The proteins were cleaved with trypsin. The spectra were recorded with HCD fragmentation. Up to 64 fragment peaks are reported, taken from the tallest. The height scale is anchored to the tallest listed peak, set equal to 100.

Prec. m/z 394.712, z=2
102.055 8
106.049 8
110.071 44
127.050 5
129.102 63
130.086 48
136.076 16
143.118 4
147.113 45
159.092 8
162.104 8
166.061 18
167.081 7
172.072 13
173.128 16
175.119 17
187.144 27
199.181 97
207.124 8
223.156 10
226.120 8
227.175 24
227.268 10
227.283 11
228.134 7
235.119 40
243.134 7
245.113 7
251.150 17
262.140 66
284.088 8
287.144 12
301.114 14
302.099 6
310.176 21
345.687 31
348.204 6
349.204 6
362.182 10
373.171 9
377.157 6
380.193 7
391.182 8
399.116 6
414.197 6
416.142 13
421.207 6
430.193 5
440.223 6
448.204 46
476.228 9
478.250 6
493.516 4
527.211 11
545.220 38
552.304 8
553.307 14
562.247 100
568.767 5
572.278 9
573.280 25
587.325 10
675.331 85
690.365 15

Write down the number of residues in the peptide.
Peptide length = 7 residues.

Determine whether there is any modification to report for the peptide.
Nope.

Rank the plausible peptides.
ILNGEDK
Chance of being right: 99%

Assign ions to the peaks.
102.055  Imm-E
129.102  y1-H2O
130.086  y1-NH3
147.113  y1
172.072  int NG
199.181  a2
227.175  b2
228.134  int LN
245.113  y2-NH3
262.140  y2
284.088  int GED-H2O
301.114  int NGE
302.099  int GED
373.171  y3-H2O
391.182  y3
414.197  int LNGE
416.142  int NGED
430.193  y4-H2O
448.204  y4
545.220  y5-NH3
562.247  y5
675.331  y6

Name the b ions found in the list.
b2.

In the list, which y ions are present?
y1, y2, y3, y4, y5 and y6.

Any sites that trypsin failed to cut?
Missed sites: 0.